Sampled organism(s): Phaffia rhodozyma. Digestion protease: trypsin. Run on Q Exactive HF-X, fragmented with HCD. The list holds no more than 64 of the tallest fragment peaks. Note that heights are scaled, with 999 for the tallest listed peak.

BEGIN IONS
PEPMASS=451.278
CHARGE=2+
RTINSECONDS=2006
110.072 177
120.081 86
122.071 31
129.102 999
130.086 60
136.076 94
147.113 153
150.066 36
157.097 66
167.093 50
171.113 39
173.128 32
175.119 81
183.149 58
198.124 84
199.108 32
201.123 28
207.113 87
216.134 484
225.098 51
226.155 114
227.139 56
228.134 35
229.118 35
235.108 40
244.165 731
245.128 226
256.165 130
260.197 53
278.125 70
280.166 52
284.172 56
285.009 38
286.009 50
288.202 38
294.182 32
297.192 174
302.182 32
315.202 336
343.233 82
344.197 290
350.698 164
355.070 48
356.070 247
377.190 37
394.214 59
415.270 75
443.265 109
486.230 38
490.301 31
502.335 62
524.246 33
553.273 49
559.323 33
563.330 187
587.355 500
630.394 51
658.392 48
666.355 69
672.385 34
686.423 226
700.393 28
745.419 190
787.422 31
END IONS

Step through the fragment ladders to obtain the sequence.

The neutral mass is 900.541 Da for the 2+ precursor at m/z 451.278.

y series, reading in from the C-terminus, initial value water plus a proton (19.018):
y1 147.113: +128.095 = K
y2 244.165: +97.052 = P
y3 343.233: +99.068 = V
y4 490.301: +147.068 = F
y5 587.355: +97.054 = P
y6 686.423: +99.068 = V
What remains between the final y ion and the whole peptide (MH+)? 215.13 = perhaps K + S (order unknown)

We read the b series from the N-terminus, starting from a proton (1.007):
b2 216.134: +215.127 = perhaps K + S (order unknown)
b3 315.202: +99.068 = V
b5 559.323: +244.121 = perhaps F + P, or L/I + M (order unknown)
b6 658.392: +99.069 = V
From the last b ion to the whole peptide (MH+ - H2O): 225.15 = perhaps K + P (order unknown)

Combined: [215.127]VPFVPK. These steps give only the mass of each gap.

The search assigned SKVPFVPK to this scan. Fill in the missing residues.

215.127 = SK (calculated 215.127)
Peptide mass: 900.543 Da (calculated).

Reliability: confident
Explained peaks: 120.081 imm. F, 129.102 y1-H2O, 130.086 y1-NH3, 147.113 y1, 198.124 b2-H2O, 199.108 b2-NH3, 216.134 b2, 226.155 y2-H2O, 227.139 y2-NH3, 244.165 y2, 245.128 internal PF, 280.166 b5++, 294.182 y5++, 297.192 b3-H2O, 315.202 b3, 343.233 y3, 344.197 internal VPF, 443.265 internal VPFV, 490.301 y4, 559.323 b5, 587.355 y5, 630.394 a6, 658.392 b6, 686.423 y6